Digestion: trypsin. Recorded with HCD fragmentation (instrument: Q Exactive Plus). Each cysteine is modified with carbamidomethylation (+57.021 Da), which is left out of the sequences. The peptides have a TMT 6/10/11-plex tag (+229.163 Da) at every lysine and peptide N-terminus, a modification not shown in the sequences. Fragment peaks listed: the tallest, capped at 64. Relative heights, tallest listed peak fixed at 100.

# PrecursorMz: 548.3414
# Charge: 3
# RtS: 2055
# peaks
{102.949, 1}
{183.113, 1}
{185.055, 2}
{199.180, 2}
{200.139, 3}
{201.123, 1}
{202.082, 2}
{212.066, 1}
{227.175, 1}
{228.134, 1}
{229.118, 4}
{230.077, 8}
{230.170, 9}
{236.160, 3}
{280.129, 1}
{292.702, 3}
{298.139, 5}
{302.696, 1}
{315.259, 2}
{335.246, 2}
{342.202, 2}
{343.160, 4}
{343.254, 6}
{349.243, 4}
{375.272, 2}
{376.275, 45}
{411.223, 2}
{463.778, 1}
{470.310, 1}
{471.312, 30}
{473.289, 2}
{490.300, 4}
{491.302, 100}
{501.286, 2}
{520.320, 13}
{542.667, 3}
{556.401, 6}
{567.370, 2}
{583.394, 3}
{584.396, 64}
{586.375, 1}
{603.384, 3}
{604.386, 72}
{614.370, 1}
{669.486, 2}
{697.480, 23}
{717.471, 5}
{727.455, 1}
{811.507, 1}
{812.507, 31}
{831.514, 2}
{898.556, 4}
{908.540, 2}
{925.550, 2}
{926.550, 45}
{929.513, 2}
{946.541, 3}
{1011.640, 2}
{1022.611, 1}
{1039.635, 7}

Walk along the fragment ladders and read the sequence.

The neutral mass of the precursor (m/z 548.3414, 3+) is 1642.002 Da.

y series (read from the C-terminus; start 19.018, water plus a proton):
y1 376.275: +357.257 = K(+229.16)
y2 491.302: +115.027 = D
y3 604.386: +113.084 = L/I
y4 717.471: +113.085 = L/I
y5 831.514: +114.043 = N
y6 946.541: +115.027 = D
The whole peptide (MH+) lies 696.47 above the last y ion, matching a stretch of undetermined residues

b-ion ladder, read starting at the N-terminus, from a single proton (1.007):
b1 343.254: +342.247 = L/I with the terminal +229.16
b2 471.312: +128.058 = Q
b3 584.396: +113.084 = L/I
b4 697.480: +113.084 = L/I
b5 812.507: +115.027 = D
b6 926.550: +114.043 = N
b7 1039.635: +113.085 = L/I
Last b ion to MH+ minus water: 585.36 = a stretch of undetermined residues

The spectrum matches IQLIDNLLDK, whose calculated mass is 1642.007 Da. These steps cannot tell L from I.

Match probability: 99%
Peak annotations:
| m/z | ion |
|---|---|
| 376.275 | y1 |
| 491.302 | y2 |
| 604.386 | y3 |
| 302.696 | y3^2+ |
| 717.471 | y4 |
| 831.514 | y5 |
| 946.541 | y6 |
| 343.254 | b1 |
| 471.312 | b2 |
| 584.396 | b3 |
| 697.480 | b4 |
| 812.507 | b5 |
| 926.550 | b6 |
| 1039.635 | b7 |
| 473.289 | y2-18 |
| 586.375 | y3-18 |
| 929.513 | y6-17 |
| 567.370 | b3-17 |
| 908.540 | b6-18 |
| 1022.611 | b7-17 |
| 315.259 | a1 |
| 556.401 | a3 |
| 669.486 | a4 |
| 898.556 | a6 |
| 1011.640 | a7 |
| 542.667 | precursor-17^3+ |
| 199.180 | int. LI-28 |
| 200.139 | int. NL-28 |
| 201.123 | int. ID-28 |
| 202.082 | int. DN-28 |
| 227.175 | int. LI |
| 228.134 | int. NL |
| 229.118 | int. ID |
| 230.077 | int. DN |
| 342.202 | int. LID |
| 343.160 | int. IDN |
| 230.170 | tag ion |